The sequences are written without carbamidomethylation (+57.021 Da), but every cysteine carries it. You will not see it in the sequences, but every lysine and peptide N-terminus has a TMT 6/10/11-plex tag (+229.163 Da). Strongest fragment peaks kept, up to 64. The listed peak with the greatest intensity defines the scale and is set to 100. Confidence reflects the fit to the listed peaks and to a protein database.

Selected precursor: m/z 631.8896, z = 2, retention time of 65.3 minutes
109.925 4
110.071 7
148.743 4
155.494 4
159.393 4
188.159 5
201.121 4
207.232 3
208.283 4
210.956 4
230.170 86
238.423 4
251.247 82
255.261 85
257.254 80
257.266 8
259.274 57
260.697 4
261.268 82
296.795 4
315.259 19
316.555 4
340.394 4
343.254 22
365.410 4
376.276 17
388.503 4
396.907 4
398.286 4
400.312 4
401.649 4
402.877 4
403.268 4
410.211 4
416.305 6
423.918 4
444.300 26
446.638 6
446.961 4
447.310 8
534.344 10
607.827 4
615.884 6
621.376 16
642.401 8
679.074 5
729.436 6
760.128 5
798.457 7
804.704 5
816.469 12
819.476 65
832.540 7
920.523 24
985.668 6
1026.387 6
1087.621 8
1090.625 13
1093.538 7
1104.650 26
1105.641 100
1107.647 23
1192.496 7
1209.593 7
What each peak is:
mz,ion
376.276,y1
447.310,y2
534.344,y3
621.376,y4
819.476,y6
920.523,y7
343.254,b1
444.300,b2
642.401,b4
729.436,b5
816.469,b6
798.457,b6-18
315.259,a1
416.305,a2
230.170,intact tag
Ranking:
- ITPTSSAK: 0.99
PTMs: only the fixed ones
Cleavages seen: 6 of 7
From protein: CW-type domain-containing protein (MGAL_10B024921, A0A8B6FBD8)
Residues: 726-733
Taxon: Mytilus galloprovincialis

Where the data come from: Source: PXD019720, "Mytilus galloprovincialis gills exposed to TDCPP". The sample was taken from Mytilus galloprovincialis. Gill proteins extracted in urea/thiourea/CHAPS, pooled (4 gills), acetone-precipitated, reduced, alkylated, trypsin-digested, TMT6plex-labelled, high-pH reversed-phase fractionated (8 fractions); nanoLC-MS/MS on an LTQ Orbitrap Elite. Sample details: run type: fraction series; material: gills; mixed conditions: control, solvent control (acetone) and TDCPP 10 µg/L at 7 and 28 days; extract: high pH reversed-phase peptide fraction; fraction: fraction 6. The digestion used trypsin. The measurements were made on LTQ Orbitrap Elite.